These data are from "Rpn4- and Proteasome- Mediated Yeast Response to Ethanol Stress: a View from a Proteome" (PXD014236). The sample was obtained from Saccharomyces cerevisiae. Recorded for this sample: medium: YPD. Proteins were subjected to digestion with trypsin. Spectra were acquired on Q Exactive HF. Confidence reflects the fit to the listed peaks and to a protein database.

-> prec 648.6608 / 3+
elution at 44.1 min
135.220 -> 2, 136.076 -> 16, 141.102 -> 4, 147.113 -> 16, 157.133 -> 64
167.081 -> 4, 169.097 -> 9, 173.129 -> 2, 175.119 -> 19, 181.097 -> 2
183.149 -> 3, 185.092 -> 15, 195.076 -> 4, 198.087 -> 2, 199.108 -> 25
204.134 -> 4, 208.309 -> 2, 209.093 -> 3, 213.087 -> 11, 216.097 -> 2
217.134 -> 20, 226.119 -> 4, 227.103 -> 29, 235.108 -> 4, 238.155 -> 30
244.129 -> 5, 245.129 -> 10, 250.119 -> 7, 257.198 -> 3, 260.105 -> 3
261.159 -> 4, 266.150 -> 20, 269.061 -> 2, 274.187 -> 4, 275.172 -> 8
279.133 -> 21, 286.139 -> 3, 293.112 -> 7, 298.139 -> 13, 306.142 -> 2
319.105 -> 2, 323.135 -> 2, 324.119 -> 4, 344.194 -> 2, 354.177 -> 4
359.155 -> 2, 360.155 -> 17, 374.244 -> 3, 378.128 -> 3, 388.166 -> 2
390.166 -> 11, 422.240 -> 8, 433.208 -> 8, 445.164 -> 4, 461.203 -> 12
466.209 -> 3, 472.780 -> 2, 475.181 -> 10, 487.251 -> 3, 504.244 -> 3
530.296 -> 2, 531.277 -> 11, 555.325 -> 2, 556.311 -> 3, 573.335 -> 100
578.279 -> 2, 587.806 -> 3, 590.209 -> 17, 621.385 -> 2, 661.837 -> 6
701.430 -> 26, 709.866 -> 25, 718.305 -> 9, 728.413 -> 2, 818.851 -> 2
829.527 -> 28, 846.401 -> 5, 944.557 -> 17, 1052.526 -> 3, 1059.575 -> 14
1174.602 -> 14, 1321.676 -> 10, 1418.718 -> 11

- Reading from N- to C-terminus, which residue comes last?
  Arginine (R)

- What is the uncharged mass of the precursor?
  By the relation M = (m/z − 1.00728) × 3, M is 1942.961 Da.

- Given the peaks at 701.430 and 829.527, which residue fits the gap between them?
  Measured gap 128.097 versus residue mass 128.095: a match to lysine (K).

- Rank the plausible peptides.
  AIDPEPFDDDKKPSTLR
Probability correct: 0.99

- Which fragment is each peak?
  157.133 (a2); 167.081 (int(PS-H2O)); 175.119 (y1); 185.092 (int(PS)); 199.108 (int(PE-CO)); 209.093 (int(PE-H2O)); 213.087 (int(DP)); 217.134 (int(PF-CO)); 227.103 (int(PE)); 244.129 (int(DK)); 245.129 (int(PF)); 257.198 (int(KK)); 286.139 (int(PST)); 359.155 (int(DDK)); 360.155 (int(PFD)); 378.128 (int(FDD)); 472.780 (y8++); 475.181 (int(PFDD)); 487.251 (int(DDKK)); 530.296 (y9++); 555.325 (y5-H2O); 556.311 (y5-NH3); 573.335 (y5); 587.806 (y10++); 590.209 (int(PFDDD)); 701.430 (y6); 709.866 (y12++); 718.305 (int(PFDDDK)); 829.527 (y7); 944.557 (y8); 1059.575 (y9); 1174.602 (y10); 1321.676 (y11); 1418.718 (y12)